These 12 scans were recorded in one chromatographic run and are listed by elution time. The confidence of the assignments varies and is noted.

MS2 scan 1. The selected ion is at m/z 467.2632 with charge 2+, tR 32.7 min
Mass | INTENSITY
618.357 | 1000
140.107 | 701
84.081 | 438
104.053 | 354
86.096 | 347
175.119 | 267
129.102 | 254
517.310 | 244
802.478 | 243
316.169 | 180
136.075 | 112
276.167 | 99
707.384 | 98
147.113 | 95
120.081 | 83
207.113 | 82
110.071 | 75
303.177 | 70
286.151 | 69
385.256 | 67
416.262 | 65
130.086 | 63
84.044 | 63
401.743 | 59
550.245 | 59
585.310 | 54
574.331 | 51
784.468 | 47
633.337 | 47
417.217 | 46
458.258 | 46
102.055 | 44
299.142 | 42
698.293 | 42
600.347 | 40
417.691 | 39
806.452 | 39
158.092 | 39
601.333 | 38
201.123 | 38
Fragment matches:
175.119,y1
303.177,y2
416.262,y3
517.310,y4
618.357,y5
802.478,y6
401.743,y6 2+
316.169,b2
417.217,b3
158.092,y1-NH3
286.151,y2-NH3
600.347,y5-H2O
601.333,y5-NH3
784.468,y6-H2O
299.142,b2-NH3
458.258,precursor-H2O 2+
84.044,imm(Q-NH3)
86.096,imm(L/I)
104.053,imm(M)
Hits:
1. MK[Propionyl]TTIQR [0.90]
Molecular formula: C39H72N12O12S
Calculated mass: 932.5113 Da
Share of listed intensity explained: 56%
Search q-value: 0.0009
Measured neutral mass: 932.512 Da

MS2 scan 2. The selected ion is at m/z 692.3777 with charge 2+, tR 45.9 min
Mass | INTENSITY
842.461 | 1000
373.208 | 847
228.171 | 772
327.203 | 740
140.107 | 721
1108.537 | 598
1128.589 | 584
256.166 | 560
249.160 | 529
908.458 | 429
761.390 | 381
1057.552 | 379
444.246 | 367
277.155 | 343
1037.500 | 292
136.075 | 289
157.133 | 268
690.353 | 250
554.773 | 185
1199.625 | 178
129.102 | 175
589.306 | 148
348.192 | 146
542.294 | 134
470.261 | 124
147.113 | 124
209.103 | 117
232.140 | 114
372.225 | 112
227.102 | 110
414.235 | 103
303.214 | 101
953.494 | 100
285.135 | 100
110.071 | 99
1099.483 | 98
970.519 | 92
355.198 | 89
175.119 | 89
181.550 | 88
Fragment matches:
147.113,y1
373.208,y3
444.246,y4
842.461,y8
970.519,y9
1057.552,y10
1128.589,y11
1199.625,y12
256.166,b2
327.203,b3
414.235,b4
542.294,b5
129.102,y1-H2O
355.198,y3-H2O
953.494,y9-NH3
157.133,a1
228.171,a2
227.102,internal PE
470.261,internal PTSLA
Hits:
1. K[Propionyl]AASQPTSLAPEK [0.90]
Molecular formula: C60H102N16O21
Calculated mass: 1382.7405 Da
Share of listed intensity explained: 56%
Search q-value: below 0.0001
Measured neutral mass: 1382.741 Da

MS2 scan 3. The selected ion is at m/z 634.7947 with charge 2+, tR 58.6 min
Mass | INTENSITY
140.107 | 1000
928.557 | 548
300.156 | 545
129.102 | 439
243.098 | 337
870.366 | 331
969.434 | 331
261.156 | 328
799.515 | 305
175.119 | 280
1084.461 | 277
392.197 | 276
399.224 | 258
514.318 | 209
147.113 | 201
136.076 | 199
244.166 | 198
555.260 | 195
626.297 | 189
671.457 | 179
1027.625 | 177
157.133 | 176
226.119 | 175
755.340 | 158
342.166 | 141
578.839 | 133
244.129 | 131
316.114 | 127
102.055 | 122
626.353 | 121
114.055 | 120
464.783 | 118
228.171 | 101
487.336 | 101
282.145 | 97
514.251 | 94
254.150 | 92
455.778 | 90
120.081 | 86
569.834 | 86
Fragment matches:
147.113,y1
261.156,y2
392.197,y3
555.260,y4
626.297,y5
755.340,y6
870.366,y7
969.434,y8
1084.461,y9
300.156,b2
399.224,b3
514.251,b4
129.102,y1-H2O
244.129,y2-NH3
282.145,b2-H2O
157.133,a1
316.114,internal DEA
102.055,imm(E)
136.076,imm(Y)
Hits:
1. K[Propionyl]DVDEAYMNK [0.60]
2. [Propionyl]-KDVDEAYMNK [0.30]
Measured neutral mass: 1267.575 Da

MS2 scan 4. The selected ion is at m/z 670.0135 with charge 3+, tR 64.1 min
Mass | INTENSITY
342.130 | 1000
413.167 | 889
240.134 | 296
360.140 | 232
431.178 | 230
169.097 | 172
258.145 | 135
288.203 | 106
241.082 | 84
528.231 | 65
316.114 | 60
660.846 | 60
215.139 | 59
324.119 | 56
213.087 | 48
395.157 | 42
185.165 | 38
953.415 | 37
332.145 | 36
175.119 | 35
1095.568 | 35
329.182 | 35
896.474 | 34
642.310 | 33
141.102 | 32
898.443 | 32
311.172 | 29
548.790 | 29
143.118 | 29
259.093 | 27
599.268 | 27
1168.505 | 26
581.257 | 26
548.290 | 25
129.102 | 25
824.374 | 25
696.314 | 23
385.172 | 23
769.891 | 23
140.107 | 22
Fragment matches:
175.119,y1
769.891,y11 2+
898.443,y13 2+
185.165,a2
Hits:
1. VLEQHK[Propionyl]LNKDQWEER [0.20]
2. VLEQHKLNK[Propionyl]DQWEER [0.15]
Measured neutral mass: 2007.019 Da

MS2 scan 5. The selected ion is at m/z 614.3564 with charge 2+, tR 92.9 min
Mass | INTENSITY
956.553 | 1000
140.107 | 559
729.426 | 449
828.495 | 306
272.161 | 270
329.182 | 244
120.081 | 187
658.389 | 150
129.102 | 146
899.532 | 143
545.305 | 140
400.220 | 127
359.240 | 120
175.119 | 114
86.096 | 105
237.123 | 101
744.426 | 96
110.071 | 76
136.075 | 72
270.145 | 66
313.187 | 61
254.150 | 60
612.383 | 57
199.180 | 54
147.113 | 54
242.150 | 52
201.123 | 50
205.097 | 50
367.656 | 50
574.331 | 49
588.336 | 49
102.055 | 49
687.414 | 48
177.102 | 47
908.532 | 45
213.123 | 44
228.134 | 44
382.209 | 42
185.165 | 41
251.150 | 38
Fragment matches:
175.119,y1
359.240,y3
545.305,y5
658.389,y6
729.426,y7
828.495,y8
899.532,y9
956.553,y10
272.161,b2
329.182,b3
400.220,b4
254.150,b2-H2O
382.209,b4-H2O
228.134,internal GAV
242.150,internal K[Propionyl]G
313.187,internal K[Propionyl]GA
86.096,imm(L/I)
Hits:
1. SK[Propionyl]GAVAIADAIR [0.90]
Molecular formula: C53H94N16O17
Calculated mass: 1226.6983 Da
Share of listed intensity explained: 63%
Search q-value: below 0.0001
Measured neutral mass: 1226.698 Da

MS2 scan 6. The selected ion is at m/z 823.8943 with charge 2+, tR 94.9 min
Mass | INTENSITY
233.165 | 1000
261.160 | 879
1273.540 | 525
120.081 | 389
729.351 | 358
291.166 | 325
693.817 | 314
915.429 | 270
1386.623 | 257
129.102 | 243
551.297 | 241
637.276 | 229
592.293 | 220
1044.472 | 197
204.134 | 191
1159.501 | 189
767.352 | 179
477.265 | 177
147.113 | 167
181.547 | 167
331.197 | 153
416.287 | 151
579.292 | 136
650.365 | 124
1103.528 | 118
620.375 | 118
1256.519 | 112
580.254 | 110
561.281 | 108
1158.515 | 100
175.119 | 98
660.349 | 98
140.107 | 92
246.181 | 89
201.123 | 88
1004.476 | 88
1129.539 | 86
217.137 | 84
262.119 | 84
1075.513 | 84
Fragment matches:
147.113,y1
204.134,y2
291.166,y3
477.265,y5
592.293,y6
729.351,y7
915.429,y8
1044.472,y9
1159.501,y10
580.254,y10 2+
1273.540,y11
637.276,y11 2+
1386.623,y12
693.817,y12 2+
767.352,y13 2+
261.160,b2
129.102,y1-H2O
1256.519,y11-NH3
233.165,a2
120.081,imm(F)
Hits:
1. IFINN[Deamidated]EWHDSVSGK [0.95]
Molecular formula: C74H107N19O24
Calculated mass: 1645.7736 Da
Share of listed intensity explained: 73%
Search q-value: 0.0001
Measured neutral mass: 1645.774 Da

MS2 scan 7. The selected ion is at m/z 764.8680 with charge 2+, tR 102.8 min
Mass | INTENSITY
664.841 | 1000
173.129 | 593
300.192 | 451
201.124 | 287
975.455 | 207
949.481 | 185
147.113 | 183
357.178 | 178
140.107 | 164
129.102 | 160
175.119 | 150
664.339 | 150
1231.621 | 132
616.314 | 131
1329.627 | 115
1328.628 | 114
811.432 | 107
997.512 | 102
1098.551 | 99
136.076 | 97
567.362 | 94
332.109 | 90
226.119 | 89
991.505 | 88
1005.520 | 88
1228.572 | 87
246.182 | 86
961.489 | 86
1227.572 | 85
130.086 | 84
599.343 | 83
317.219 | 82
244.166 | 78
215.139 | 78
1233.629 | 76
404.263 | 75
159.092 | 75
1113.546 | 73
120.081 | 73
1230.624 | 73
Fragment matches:
147.113,y1
246.182,y2
317.219,y3
567.362,y5
811.432,y7
997.512,y8
1227.572,y10
201.124,b2
129.102,y1-H2O
130.086,y1-NH3
300.192,y3-NH3
173.129,a2
332.109,internal TN[Deamidated]D
159.092,imm(W)
1228.572,y10 isotope
Hits:
1. SLTN[Deamidated]DWEDHLAVK [0.98]
Molecular formula: C67H101N17O24
Calculated mass: 1527.7205 Da
Share of listed intensity explained: 41%
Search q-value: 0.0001
Measured neutral mass: 1527.721 Da

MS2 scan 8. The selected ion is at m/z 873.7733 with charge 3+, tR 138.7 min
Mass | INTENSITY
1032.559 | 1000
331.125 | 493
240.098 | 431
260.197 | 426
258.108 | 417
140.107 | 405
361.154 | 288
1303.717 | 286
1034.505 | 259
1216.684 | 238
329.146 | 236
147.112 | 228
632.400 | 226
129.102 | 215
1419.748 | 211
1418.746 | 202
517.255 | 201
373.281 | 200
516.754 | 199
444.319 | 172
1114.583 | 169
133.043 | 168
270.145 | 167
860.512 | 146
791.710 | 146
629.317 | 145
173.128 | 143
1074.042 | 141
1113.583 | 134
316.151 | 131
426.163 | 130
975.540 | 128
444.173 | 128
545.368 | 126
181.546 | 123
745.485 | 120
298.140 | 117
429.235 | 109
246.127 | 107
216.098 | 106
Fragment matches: nothing assigned
Hits: not identified
Measured neutral mass: 2618.298 Da

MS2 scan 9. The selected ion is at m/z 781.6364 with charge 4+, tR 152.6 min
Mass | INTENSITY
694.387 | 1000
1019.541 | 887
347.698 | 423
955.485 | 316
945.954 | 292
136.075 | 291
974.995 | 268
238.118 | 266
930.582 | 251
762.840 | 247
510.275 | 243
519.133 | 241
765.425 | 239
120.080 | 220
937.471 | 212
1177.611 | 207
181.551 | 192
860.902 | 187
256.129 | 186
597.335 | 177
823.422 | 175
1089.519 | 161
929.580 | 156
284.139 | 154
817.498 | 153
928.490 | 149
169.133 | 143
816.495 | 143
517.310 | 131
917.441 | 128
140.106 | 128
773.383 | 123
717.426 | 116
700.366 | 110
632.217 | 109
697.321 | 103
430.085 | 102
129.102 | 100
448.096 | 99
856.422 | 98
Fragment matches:
597.335,y5
694.387,y6
347.698,y6 2+
765.425,y7
928.490,y8
823.422,b6
937.471,b7
697.321,b11 2+
762.840,b12 2+
860.902,b14 2+
917.441,b15 2+
945.954,b16 2+
1089.519,b19-H2O 2+
120.080,imm(F)
136.075,imm(Y)
Hits:
1. HQC[Carbamidomethyl]VK[Carbamidomethyl]LNDGHFMPVLGFGTYAPPEVPR [0.25]
2. H[Carbamidomethyl]QC[Carbamidomethyl]VKLNDGHFMPVLGFGTYAPPEVPR [0.10]
Measured neutral mass: 3122.516 Da

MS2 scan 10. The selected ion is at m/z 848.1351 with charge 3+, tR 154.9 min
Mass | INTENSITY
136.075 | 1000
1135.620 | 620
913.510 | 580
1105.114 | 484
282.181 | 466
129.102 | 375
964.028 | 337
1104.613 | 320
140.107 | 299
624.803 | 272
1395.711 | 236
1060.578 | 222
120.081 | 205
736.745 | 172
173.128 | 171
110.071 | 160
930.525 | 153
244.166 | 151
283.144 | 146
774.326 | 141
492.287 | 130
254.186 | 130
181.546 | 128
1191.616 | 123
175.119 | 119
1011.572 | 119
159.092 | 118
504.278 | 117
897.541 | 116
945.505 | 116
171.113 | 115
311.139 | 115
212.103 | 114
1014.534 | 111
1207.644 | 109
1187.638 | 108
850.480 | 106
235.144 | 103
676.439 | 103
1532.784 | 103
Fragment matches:
504.278,y5
913.510,y9
1060.578,y10
1207.644,y11
1532.784,y14
964.028,y18 2+
1104.613,y20 2+
736.745,y20 3+
171.113,b2
129.102,y1-H2O
282.181,internal PAL
676.439,internal PK[Propionyl]PALL
110.071,imm(H)
120.081,imm(F)
136.075,imm(Y)
1105.114,y20 2+ isotope
Hits:
1. IGYPK[Propionyl]PALLHSTFFPALQGAQTK via the M+1 peak [0.40]
Measured neutral mass: 2541.383 Da (M+1 peak)

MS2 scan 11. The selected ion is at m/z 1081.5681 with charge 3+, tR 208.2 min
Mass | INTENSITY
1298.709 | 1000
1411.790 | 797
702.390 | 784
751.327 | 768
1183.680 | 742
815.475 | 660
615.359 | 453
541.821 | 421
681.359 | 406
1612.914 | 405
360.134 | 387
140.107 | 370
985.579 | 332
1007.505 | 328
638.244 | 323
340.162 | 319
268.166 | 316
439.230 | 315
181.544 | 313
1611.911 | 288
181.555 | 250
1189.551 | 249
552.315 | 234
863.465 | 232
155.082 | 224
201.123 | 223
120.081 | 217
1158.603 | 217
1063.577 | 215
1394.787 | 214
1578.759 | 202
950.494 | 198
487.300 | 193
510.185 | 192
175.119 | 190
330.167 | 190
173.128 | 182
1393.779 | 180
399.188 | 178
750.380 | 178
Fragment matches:
175.119,y1
487.300,y3
615.359,y5
702.390,y6
815.475,y7
985.579,y9
541.821,y10 2+
1183.680,y11
1298.709,y12
1411.790,y13
1611.911,y15
510.185,b4
638.244,b5
751.327,b6
1189.551,b10
1393.779,y13-H2O
155.082,internal PG
173.128,internal SI-CO
201.123,internal SI
268.166,internal PGI
330.167,internal LES
340.162,internal PNQ
360.134,internal C[Carbamidomethyl]AQ
439.230,internal PNQV
552.315,internal PNQVL
681.359,internal PNQVLE
120.081,imm(F)
1394.787,y13-H2O isotope
1612.914,y15 isotope
Hits:
1. FMC[Carbamidomethyl]AQLPNQVLESISIIDTPGILSGAK[Propionyl]QR [0.90]
Molecular formula: C142H236N38O44S2
Calculated mass: 3241.6839 Da
Share of listed intensity explained: 81%
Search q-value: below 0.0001
Measured neutral mass: 3241.682 Da

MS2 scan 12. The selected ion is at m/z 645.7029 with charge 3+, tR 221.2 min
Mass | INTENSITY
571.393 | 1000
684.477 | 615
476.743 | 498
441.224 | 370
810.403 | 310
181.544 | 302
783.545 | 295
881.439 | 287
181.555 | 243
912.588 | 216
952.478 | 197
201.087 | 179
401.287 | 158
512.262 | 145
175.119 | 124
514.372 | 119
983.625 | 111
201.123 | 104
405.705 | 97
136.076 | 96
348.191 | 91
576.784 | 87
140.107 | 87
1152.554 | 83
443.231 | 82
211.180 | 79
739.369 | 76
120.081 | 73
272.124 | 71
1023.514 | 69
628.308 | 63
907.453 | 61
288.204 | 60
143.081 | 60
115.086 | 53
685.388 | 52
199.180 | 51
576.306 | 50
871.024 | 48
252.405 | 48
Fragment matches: nothing assigned
Hits: unassigned
Measured neutral mass: 1934.087 Da

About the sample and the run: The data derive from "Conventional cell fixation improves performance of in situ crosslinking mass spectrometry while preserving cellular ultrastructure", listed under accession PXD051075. Species in the dataset: Escherichia coli and Homo sapiens. Recorded for this sample: strain: A549; material: cells; treatment: no fixation; dose: 1 mM labeling reagent; time: 30 min labeling; medium: Ham's F-12K with 10% FBS. The sample was digested using trypsin. Fragmentation by HCD; spectra measured on Orbitrap Eclipse.